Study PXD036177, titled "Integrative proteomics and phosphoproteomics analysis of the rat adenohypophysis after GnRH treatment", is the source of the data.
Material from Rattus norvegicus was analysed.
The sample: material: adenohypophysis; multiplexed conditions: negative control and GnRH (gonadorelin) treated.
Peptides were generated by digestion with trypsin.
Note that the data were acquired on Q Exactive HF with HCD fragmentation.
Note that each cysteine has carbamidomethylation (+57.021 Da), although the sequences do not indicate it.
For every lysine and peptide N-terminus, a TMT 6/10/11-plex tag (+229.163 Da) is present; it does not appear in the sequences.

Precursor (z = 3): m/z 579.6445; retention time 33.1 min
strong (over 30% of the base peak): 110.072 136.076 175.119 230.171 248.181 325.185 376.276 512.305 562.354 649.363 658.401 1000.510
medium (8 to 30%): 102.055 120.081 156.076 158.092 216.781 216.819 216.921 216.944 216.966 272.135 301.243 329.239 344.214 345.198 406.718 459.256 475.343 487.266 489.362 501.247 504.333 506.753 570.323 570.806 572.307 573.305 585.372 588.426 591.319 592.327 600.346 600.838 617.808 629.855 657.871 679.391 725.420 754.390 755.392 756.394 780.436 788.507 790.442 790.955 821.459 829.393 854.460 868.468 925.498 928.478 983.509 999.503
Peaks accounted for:
ion	m/z
y1	376.276
y2	562.354
y3	725.420
y4	854.460
y5	925.498
b1	344.214
b3	512.305
b4	649.363
b4^2+	325.185
b5^2+	406.718
b7^2+	506.753
imm E	102.055
imm H	110.072
imm Y	136.076
intact tag	230.171
Assignment: NPAHYAEYWK, probability 99%
Formula: C77[13C]8H119N17[15N]2O20
Calculated mass: 1735.9088 Da
Mass error: +1.7 ppm
Matched intensity: 41%
Bond coverage: 8 of 9
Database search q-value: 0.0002
Protein match: Enoyl-CoA delta isomerase 1, mitochondrial (Eci1, P23965)
Residues: 104-113
Neutral mass: 1735.912 Da